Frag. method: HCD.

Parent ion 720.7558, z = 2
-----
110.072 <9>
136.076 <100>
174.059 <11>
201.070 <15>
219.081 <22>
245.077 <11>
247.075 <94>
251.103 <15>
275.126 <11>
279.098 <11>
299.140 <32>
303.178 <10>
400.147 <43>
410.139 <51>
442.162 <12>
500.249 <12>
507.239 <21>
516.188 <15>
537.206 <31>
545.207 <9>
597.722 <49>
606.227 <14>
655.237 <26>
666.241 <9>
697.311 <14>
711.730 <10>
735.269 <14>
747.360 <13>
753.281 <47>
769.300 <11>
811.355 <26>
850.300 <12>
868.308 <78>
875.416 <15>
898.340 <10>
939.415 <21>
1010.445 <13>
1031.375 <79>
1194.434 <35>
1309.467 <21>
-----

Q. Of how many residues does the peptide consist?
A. Its length is 11 residues.

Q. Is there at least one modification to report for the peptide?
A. No modification to report.

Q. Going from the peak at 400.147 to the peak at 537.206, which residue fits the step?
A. The gap comes to 137.059. The residue that fits is histidine (H), residue mass 137.059.

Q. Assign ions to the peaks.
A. 110.07 (Imm-H), 136.08 (Imm-Y), 219.08 (a2), 245.08 (y2-H2O), 247.08 (b2), 251.10 (int DY-CO), 275.13 (int HH), 279.10 (int DY), 400.15 (y3), 410.14 (b3), 442.16 (int DYY), 516.19 (y8 2+), 537.21 (y4), 597.72 (y9 2+), 655.24 (y10 2+), 735.27 (y6-H2O), 753.28 (y6), 850.30 (y7-H2O), 868.31 (y7), 1031.38 (y8), 1194.43 (y9), 1309.47 (y10)

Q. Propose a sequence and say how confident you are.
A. MDYYDSEHHED
Posterior probability: 0.99

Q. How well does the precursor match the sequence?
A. That is an error of +2.4 ppm, since the calculated m/z is 720.7541.